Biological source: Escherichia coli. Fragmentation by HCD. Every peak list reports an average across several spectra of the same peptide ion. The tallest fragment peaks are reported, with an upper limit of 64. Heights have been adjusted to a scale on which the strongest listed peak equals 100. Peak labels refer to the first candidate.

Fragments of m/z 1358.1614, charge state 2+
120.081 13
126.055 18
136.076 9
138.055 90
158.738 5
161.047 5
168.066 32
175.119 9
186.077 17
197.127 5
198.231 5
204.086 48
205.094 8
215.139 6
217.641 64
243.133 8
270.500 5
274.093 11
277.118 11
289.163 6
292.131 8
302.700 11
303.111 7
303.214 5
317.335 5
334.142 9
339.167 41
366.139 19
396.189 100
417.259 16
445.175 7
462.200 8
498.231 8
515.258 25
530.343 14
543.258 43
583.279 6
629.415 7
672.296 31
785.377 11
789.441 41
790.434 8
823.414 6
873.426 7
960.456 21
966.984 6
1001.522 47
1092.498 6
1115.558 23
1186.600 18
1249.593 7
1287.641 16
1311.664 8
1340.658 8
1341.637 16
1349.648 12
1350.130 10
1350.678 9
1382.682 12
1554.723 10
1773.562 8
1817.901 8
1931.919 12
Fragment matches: 303.21 y2 +RK; 417.26 y3 +N; 530.34 y4 +I; 629.42 y5 +V; 789.44 y6 +C(+57.02); 1001.52 y8 +PD; 1115.56 y9 +N; 1186.60 y10 +A; 1287.64 y11 +T; 823.41 y15(2+); 339.17 b3 +Q(-17.03)VQ; 396.19 b4 +G; 543.26 b5 +F; 672.30 b6 +E; 785.38 b7 +I; 515.26 a5; 1349.65 p-NH3(2+); 197.13 internal-LT-H2O; 205.09 internal-GF; 215.14 internal-LT; 243.13 internal-EI; 277.12 internal-FE; 334.14 internal-GFE; 462.20 internal-QGFE; 120.08 imm F; 790.43 y6 iso1; 1350.13 p-NH3(2+) iso1
Proposed sequence: Q(-17.03)VQGFEINGNTGSLTANPDC(+57.02)VINRK
How sure: confident
Not ruled out: n/a
Mods: cyclisation to pyroglutamate on Q1 and carbamidomethylation on C20
Theoretical neutral mass: 2714.3082 Da
Matched intensity: 50%
Residues whose order the peaks leave open: Q1-Q3, N8-N10, T11-L14, P18-D19, R24-K25